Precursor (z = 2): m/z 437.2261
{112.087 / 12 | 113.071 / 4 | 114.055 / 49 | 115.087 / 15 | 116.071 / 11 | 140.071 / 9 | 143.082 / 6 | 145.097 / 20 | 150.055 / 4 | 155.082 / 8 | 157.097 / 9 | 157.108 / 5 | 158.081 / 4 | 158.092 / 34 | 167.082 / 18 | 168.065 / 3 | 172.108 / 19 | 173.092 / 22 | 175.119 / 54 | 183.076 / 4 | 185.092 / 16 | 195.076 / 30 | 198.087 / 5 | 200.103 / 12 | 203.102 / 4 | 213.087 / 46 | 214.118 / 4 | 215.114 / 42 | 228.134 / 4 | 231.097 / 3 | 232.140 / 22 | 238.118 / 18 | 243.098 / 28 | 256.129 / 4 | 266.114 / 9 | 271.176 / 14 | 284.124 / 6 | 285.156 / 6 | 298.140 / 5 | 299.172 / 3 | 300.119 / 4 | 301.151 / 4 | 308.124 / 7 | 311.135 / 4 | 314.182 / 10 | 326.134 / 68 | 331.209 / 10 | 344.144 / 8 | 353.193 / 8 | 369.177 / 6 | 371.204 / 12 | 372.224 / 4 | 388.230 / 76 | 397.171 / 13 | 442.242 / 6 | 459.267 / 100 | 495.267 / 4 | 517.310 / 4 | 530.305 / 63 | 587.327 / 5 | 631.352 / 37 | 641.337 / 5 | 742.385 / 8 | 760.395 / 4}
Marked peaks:
175.119 y1 +R
232.140 y2 +G
331.209 y3 +V
388.230 y4 +G
459.267 y5 +A
530.305 y6 +A
631.352 y7 +T
760.395 y8 +E
114.055 b1 +[+42.0106]-A
243.098 b2 +E
344.144 b3 +T
157.108 y1-18
158.092 y1-17
215.114 y2-17
314.182 y3-17
371.204 y4-17
442.242 y5-17
742.385 y8-18
326.134 b3-18
397.171 b4-18
115.087 internal AA-28
143.082 internal AA
145.097 internal TA-28
155.082 internal TA-18
157.097 internal GV
173.092 internal TA
200.103 internal AAG
203.102 internal ET-28
213.087 internal ET-18
214.118 internal GVG
228.134 internal AGV
231.097 internal ET
285.156 internal AGVG
299.172 internal AAGV
301.151 internal TAAG
112.087 immonium R-17
Proposed peptide: [+42.0106]-AETAAGVGR
Certainty: very strong, 99%
Runners-up: none found
Modified residues: acetylation on the N-terminus
Elemental formula: C35H60N12O14
Mass error: +2.8 ppm
Intensity explained: 78%
Cleavages seen: 8 of 8
From protein: Transducin beta-like protein 3 (TBL3, Q12788)
Location: 2-10
Measured neutral mass: 872.438 Da
Order not shown by the fragments: none

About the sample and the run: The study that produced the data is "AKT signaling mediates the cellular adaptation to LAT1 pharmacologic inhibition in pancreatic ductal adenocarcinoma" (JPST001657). Sample from Homo sapiens. Conditions of this sample: strain: MIA PaCa-2; material: cells. Digestion: trypsin. Measurements were performed with Q Exactive as the instrument.